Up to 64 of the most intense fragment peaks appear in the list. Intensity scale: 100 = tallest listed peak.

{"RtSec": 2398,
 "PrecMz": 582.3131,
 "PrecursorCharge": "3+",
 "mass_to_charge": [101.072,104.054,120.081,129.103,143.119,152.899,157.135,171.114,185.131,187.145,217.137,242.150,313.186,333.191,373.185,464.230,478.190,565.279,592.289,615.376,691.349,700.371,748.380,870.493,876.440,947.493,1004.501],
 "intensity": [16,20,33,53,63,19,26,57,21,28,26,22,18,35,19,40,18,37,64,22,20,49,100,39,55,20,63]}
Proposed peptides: {"GLAAALMLGAQGVQMGTR": "very strong"}
Bonds covered: 10 of 17; Source protein: Probable nitronate monooxygenase (SAMN02745219_01236, A0A1M6EL38); Protein positions: 157-174; Neutral mass: 1743.917 Da
Ion assignments:
748.380 y7+
592.289 y5+
1004.501 y10+
143.119 a2+
171.114 b2+
876.440 y8+
464.230 y4+
333.191 y3+
157.135 internal LA-CO
242.150 b3+
185.131 internal LA
691.349 y6+
104.054 immonium M
313.186 b4+
101.072 immonium Q

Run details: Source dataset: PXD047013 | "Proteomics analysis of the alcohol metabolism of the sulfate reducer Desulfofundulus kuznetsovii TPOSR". The sample analysed here came from Desulfofundulus sp. TPOSR. Experimental condition: strain: TPOSR (DSM 110707); genome: GCF_011393055.1; material: cells; treatment: lactate (20 mM) as electron donor; time: mid-exponential phase. Protease used: trypsin. Measured on Orbitrap Exploris 480 (HCD).